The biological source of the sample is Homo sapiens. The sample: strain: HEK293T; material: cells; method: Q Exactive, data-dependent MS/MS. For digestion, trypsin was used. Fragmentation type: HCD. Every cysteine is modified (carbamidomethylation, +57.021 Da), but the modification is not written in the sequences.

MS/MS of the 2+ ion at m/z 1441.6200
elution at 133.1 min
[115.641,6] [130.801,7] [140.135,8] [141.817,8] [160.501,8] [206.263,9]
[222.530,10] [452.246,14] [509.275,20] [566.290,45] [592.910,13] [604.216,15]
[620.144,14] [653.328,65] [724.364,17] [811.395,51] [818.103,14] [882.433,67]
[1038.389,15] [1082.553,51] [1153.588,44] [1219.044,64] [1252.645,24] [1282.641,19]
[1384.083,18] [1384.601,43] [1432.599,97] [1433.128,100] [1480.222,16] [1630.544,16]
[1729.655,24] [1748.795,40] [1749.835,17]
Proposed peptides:
#1 DSQDASAEQSDHDDEVASLASASGGFGTK (prob. 99%)
Formula: C115H176N34O53
Monoisotopic mass: 2881.2122 Da
Error: +4.6 ppm
Source protein: Enhancer of mRNA-decapping protein 4 (EDC4, Q6P2E9)
Protein positions: 870-898
Taxon: Homo sapiens
Measured neutral mass: 2881.225 Da
Residues whose order the peaks leave open: S2-D4, A5-S6, A7-D11, H12-E15, S18-L19, F26-K29
Marked peaks: 452.25 = y(4), 509.28 = y(5), 566.29 = y(6), 604.22 = b(6), 653.33 = y(7), 724.36 = y(8), 811.40 = y(9), 882.43 = y(10), 1082.55 = y(12), 1153.59 = y(13), 1219.04 = y(25)(2+), 1252.65 = y(14), 1384.08 = y(28)(2+), 1432.60 = p-18(2+), 1433.13 = p-17(2+), 1630.54 = b(15), 1729.66 = b(16), 1748.80 = y(18)